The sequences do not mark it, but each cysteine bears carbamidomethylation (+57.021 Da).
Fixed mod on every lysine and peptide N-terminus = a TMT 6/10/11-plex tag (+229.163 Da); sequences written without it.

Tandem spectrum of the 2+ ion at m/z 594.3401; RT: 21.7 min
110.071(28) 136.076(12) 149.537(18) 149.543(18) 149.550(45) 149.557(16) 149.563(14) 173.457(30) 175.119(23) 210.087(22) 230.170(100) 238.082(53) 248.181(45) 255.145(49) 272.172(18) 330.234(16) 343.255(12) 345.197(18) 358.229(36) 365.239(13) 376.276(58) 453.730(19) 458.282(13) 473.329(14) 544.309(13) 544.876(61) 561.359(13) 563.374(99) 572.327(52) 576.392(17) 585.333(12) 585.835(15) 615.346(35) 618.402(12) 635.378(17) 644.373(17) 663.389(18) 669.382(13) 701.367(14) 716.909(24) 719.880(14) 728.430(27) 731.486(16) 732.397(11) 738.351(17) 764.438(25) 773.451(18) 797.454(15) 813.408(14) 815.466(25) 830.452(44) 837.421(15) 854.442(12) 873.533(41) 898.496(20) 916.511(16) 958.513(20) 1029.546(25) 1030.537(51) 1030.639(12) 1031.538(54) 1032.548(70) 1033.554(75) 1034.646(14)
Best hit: QWALSTPR
Confidence in the match: 99%
Could also be: none close
Theoretical neutral mass: 1186.6661 Da; Explained intensity: 27%; Bonds covered: 7 of 7; Taxon: Homo sapiens; Observed mass: 1186.666 Da
What each peak is: y(1) +R at 175.119; y(2) +P at 272.172; y(6) at 644.373; y(7) +W at 830.452; b(1) +Q at 358.229; b(2) +W at 544.309; b(3) +A at 615.346; b(4) +L at 728.430; b(5) +S at 815.466; b(6) +T at 916.511; y(2)-NH3 at 255.145; b(5)-H2O at 797.454; b(6)-H2O at 898.496; a(1) at 330.234; precursor-H2O²⁺ at 585.333; cleaved tag at 230.170; precursor-H2O²⁺ 13C at 585.835

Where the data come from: The sample was obtained from Homo sapiens. Recorded for this sample: material: sperm from semen; clinical group: normal. The sample was digested using trypsin. MS/MS on Orbitrap Fusion, fragmentation by HCD.